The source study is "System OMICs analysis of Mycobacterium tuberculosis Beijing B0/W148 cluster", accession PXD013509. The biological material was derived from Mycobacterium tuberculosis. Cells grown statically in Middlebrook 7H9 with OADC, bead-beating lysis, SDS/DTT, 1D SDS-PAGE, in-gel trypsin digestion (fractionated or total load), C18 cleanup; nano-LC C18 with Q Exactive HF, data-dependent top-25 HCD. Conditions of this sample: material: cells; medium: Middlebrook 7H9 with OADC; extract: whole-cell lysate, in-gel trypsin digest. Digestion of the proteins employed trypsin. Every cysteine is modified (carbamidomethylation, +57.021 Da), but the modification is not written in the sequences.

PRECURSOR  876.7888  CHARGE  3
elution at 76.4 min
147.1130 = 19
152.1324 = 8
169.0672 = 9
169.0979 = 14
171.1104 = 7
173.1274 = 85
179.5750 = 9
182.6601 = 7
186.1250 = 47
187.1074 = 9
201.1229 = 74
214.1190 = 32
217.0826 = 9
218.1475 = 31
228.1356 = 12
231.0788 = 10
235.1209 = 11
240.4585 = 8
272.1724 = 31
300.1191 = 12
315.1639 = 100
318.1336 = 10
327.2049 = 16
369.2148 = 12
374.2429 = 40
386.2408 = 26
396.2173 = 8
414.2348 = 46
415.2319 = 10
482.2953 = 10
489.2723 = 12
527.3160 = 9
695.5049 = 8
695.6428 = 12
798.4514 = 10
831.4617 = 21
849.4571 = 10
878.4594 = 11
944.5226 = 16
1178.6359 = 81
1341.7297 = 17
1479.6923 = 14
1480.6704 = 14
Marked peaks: y1 +K 147.1130 | y2 +A 218.1475 | y4 +GV 374.2429 | y5 +D 489.2723 | y9 831.4617 | y10 +L 944.5226 | y12 +PH 1178.6359 | y13 +Y 1341.7297 | b2 +SL 201.1229 | b3 +N 315.1639 | b4 +V 414.2348 | b5 +L 527.3160 | b4-H2O 396.2173 | a2 173.1274 | a4 386.2408 | int(NV-CO) 186.1250 | int(NV) 214.1190 | int(SE) 217.0826 | int(LN) 228.1356 | int(PH) 235.1209 | int(LNV) 327.2049
Best hit: SLNVLSETVDQTYPHLSAALDGVAK
Probability: 99%
Calculated mass: 2627.3443 Da
Precursor mass error: +0.1 ppm
Matched intensity: 74%
Protein match: MCE-family protein MCE1C (mce1C, A0A654ZVJ4)
Stretches of unproven order: S1-L2, S6-T12, P14-H15, S17-L20, G22-V23